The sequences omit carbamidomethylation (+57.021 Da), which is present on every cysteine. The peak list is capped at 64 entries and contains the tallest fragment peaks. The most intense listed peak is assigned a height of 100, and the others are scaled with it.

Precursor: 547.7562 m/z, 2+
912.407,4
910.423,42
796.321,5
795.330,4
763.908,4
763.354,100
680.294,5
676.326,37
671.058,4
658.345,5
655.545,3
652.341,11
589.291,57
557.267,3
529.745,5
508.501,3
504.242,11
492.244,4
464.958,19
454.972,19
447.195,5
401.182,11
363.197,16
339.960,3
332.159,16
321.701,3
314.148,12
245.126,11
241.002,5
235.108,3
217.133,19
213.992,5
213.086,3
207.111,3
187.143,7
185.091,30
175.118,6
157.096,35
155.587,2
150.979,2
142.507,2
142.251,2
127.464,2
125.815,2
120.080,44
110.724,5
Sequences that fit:
1) SPFSSPETSR [very high]
Modifications: none
Molecular formula: C46H71N13O18
Theoretical neutral mass: 1093.5040 Da
Precursor mass error: -5.6 ppm
Matched intensity: 73%
Backbone bonds with an ion: 8 of 9
Protein: Mitochondrial fission regulator 2 (MTFR2, Q6P444)
Residues: 339-348
Assigned peaks:
912.407,4 ?
910.423,42 y8
796.321,5 ?
795.330,4 ?
763.908,4 ?
763.354,100 y7
680.294,5 ?
676.326,37 y6
671.058,4 ?
658.345,5 ?
655.545,3 ?
652.341,11 ?
589.291,57 y5
557.267,3 ?
529.745,5 ?
508.501,3 ?
504.242,11 y9^2
492.244,4 y4
464.958,19 ?
454.972,19 ?
447.195,5 ?
401.182,11 b4-H2O
363.197,16 y3
339.960,3 ?
332.159,16 b3
321.701,3 ?
314.148,12 b3-H2O
245.126,11 y2-NH3
241.002,5 ?
235.108,3 FS internal
217.133,19 ?
213.992,5 ?
213.086,3 ?
207.111,3 FS-CO internal
187.143,7 ?
185.091,30 b2
175.118,6 y1
157.096,35 a2
155.587,2 ?
150.979,2 ?
142.507,2 ?
142.251,2 ?
127.464,2 ?
125.815,2 ?
120.080,44 imm(F)
110.724,5 ?

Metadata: Species: Homo sapiens. Which fragmentation method? HCD.